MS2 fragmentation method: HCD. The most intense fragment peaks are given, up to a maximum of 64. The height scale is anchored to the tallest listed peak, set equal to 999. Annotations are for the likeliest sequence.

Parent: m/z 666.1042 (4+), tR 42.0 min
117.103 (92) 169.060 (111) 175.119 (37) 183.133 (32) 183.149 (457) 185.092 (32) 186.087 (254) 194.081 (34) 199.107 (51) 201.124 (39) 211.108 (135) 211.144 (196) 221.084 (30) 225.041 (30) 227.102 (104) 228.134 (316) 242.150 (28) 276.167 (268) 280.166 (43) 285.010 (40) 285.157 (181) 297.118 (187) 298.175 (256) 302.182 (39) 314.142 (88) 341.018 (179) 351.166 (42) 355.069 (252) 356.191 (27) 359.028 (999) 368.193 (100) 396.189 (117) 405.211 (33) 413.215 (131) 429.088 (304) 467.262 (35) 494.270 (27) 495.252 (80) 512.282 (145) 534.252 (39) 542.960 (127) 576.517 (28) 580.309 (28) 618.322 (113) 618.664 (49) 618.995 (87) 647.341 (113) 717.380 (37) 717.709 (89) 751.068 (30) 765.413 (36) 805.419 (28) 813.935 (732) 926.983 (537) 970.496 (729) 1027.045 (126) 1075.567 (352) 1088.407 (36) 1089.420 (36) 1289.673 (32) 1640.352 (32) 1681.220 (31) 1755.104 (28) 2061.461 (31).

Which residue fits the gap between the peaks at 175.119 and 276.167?
The residue matching the gap of 101.048 is threonine (T), residue mass 101.048.

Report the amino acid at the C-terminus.
Residue: arginine (R).

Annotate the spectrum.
[(175.12, "y(1)"), (276.17, "y(2)"), (405.21, "y(3)"), (534.25, "y(4)"), (813.94, "y(13) 2+"), (542.96, "y(13) 3+"), (926.98, "y(15) 2+"), (618.32, "y(15) 3+"), (970.50, "y(16) 2+"), (647.34, "y(16) 3+"), (1027.05, "y(17) 2+"), (1075.57, "y(18) 2+"), (717.38, "y(18) 3+"), (228.13, "b(2)"), (285.16, "b(3)"), (413.22, "b(4)"), (512.28, "b(5)"), (805.42, "y(13)-NH3 2+"), (211.11, "b(2)-NH3"), (396.19, "b(4)-NH3"), (494.27, "b(5)-H2O"), (495.25, "b(5)-NH3"), (183.15, "int(PI-CO)"), (185.09, "int(SP)"), (186.09, "int(QG)"), (199.11, "int(PE-CO)"), (201.12, "int(IS)"), (211.14, "int(PI)"), (227.10, "int(PE)"), (242.15, "int(LQ)"), (280.17, "int(PIS-H2O)"), (298.18, "int(PIS)"), (717.71, "y(18) 3+ 13C")]

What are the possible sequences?
- VQGQVPISPEPLQRPEMLKEETR, probability 98%